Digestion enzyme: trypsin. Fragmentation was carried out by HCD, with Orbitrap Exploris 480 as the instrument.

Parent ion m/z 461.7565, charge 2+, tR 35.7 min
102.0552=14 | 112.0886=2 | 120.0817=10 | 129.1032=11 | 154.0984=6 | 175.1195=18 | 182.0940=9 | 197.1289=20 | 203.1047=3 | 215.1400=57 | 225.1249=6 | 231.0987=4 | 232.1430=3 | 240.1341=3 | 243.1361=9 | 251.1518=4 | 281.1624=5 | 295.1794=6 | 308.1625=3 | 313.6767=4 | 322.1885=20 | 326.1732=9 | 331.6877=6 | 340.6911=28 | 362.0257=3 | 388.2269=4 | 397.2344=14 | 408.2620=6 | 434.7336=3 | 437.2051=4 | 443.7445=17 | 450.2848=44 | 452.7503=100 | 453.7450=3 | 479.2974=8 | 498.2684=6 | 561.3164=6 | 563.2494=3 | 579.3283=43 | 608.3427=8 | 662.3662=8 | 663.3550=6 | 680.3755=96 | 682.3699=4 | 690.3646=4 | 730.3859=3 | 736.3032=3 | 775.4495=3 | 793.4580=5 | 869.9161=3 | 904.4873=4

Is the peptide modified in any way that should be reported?
No, none to report.

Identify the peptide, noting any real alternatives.
ELTEKFR
Estimated confidence: confident

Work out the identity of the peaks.
y1	175.1195
y2	322.1885
y3	450.2848
y4	579.3283
y5	680.3755
y5++	340.6911
y6	793.4580
y6++	397.2344
b2	243.1361
y4-H2O	561.3164
y4-H2O++	281.1624
y5-H2O	662.3662
y5-NH3	663.3550
y5-H2O++	331.6877
y6-H2O	775.4495
y6-H2O++	388.2269
b2-H2O	225.1249
b3-H2O	326.1732
b6-H2O	730.3859
a1	102.0552
a2	215.1400
parent-H2O++	452.7503
internal-TE-CO	203.1047
internal-TE	231.0987
imm. R-NH3	112.0886
imm. F	120.0817